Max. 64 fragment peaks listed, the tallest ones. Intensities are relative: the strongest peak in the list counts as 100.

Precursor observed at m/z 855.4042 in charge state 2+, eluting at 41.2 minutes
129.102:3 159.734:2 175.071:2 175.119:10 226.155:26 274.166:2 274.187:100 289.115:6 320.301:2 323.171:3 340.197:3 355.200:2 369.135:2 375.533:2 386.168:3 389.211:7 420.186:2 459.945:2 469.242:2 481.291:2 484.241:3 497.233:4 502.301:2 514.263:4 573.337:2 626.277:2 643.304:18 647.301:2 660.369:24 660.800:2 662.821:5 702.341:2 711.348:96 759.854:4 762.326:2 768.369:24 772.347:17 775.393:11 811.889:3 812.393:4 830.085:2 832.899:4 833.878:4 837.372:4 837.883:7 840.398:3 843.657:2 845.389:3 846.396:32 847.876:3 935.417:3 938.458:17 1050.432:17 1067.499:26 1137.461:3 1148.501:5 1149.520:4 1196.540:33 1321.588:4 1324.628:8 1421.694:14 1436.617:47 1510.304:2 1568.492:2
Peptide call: SSNPKEEYDSAIDVR
Estimated probability: 99%
PTMs: none; Elemental formula: C71H112N20O29; Calculated monoisotopic mass: 1708.7904 Da; Mass error: +2.0 ppm; Share of listed intensity explained: 90%; Bonds covered: 14 of 14; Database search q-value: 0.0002; Taxon: Schizosaccharomyces pombe; Measured neutral mass: 1708.794 Da; Stretches of unproven order: none
Assigned peaks:
  175.119 y1
  274.187 y2
  389.211 y3
  502.301 y4
  573.337 y5
  660.369 y6
  775.393 y7
  938.458 y8
  1067.499 y9
  1196.540 y10
  1324.628 y11
  662.821 y11++
  1421.694 y12
  711.348 y12++
  768.369 y13++
  811.889 y14++
  175.071 b2
  289.115 b3
  386.168 b4
  514.263 b5
  643.304 b6
  772.347 b7
  935.417 b8
  1050.432 b9
  1137.461 b10
  1321.588 b12
  1436.617 b13
  702.341 y12-H2O++
  759.854 y13-NH3++
  369.135 b4-NH3
  497.233 b5-NH3
  626.277 b6-NH3
  846.396 prec-H2O++
  226.155 internal PK
  340.197 internal NPK
  355.200 internal PKE
  469.242 internal NPKE
  484.241 internal PKEE
  647.301 internal PKEEY
  762.326 internal PKEEYD
  812.393 y14++ iso1

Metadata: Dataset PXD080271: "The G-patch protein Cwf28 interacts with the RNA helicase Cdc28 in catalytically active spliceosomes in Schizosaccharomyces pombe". The biological source of the sample is Schizosaccharomyces pombe. The protein sample was treated with trypsin for digestion. Fragmentation: HCD; instrument: LTQ Orbitrap Elite.